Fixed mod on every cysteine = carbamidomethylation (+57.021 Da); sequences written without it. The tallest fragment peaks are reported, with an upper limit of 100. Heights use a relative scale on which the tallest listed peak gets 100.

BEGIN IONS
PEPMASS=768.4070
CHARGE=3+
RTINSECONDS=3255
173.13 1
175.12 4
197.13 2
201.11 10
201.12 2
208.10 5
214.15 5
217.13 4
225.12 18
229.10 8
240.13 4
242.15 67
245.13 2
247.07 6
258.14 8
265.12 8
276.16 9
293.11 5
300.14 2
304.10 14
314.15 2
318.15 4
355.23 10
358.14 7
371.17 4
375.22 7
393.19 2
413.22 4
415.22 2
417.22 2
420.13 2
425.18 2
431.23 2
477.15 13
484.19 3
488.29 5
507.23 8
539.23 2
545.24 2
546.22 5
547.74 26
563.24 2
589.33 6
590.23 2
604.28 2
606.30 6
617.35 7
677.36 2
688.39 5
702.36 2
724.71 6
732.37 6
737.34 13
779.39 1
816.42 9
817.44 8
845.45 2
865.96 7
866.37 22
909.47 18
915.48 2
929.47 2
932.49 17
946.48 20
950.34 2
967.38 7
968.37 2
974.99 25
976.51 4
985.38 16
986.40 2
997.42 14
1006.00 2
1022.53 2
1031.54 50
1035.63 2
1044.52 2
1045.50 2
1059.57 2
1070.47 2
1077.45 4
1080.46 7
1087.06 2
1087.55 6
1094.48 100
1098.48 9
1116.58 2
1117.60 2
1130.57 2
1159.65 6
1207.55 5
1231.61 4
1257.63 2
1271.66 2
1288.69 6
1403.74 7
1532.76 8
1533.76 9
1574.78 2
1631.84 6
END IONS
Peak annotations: 276.16 = y2 +EK | 375.22 = y3 +V | 617.35 = y5 +EL | 732.37 = y6 +D | 845.45 = y7 +I | 932.49 = y8 +S | 1159.65 = y10 +KV | 1288.69 = y11 +E | 1403.74 = y12 +D | 702.36 = y12²⁺ | 1532.76 = y13 +E | 1631.84 = y14 +V | 816.42 = y14²⁺ | 865.96 = y15²⁺ +V | 909.47 = y16²⁺ +S | 974.99 = y17²⁺ +M | 1031.54 = y18²⁺ +I | 242.15 = b2 +LQ | 355.23 = b3 +I | 258.14 = y2-H2O | 915.48 = y8-NH3 | 1271.66 = y11-NH3 | 1022.53 = y18-H2O²⁺ | 1087.06 = y19-NH3²⁺ | 225.12 = b2-NH3 | 677.36 = b12-H2O²⁺ | 214.15 = a2 | 300.14 = int. MSV-H2O | 318.15 = int. MSV | 415.22 = int. SVVE | 417.22 = int. MSVV | 431.23 = int. IMSV | 1533.76 = y13 iso1
Likeliest peptide: LQIMSVVEDEKVSIDELVEK
Certainty: confident
Molecular formula: C100H171N23O36S; Theoretical neutral mass: 2302.1978 Da; Bonds covered: 15 of 19; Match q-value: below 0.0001; Taxon: Nezara viridula; Measured neutral mass: 2302.199 Da; Order not fixed by the main ion series: L1-Q2, K11-V12, E16-L17, E19-K20

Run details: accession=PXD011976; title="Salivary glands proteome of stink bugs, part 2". Sample origin: Nezara viridula. Conditions of this sample: material: salivary glands; sex and stage: mature female; extract: soluble protein extract, trypsin digest. Digested with trypsin. Spectra were acquired on Q Exactive Plus.